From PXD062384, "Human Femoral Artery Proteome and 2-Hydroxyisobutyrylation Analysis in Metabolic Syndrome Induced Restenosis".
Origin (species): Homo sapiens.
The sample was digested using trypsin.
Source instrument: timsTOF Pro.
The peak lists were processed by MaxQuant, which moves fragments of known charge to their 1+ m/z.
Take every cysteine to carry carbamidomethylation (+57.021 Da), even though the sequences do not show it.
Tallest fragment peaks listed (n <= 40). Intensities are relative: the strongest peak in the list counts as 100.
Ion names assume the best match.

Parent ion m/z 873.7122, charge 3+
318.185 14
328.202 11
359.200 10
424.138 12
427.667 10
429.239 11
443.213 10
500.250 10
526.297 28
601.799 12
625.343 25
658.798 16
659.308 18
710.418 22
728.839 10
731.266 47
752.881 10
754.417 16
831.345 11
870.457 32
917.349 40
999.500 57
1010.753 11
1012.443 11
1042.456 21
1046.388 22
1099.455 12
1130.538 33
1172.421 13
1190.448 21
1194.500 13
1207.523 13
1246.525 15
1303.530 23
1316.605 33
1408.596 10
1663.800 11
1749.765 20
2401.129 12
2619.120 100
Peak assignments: y4 526.297 | y6 710.418 | y7 870.457 | y8 999.500 | y8++ 500.250 | y9 1130.538 | y11 1316.605 | y11++ 658.798 | b6 731.266 | b7 917.349 | b8 1046.388 | b10 1190.448 | b11 1303.530 | b10-H2O 1172.421 | prec 2619.120
Peptide candidates:
#1 KPDCDDWESGLN[Deamidated]AMECALHLEK (fairly confident, 85%)
Molecular formula: C109H167N29O40S3
Precursor error: +2.3 ppm
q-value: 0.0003
Protein: Ferritin heavy chain (FTH1, P02794)
Protein's organism: Homo sapiens
Measured neutral mass: 2618.115 Da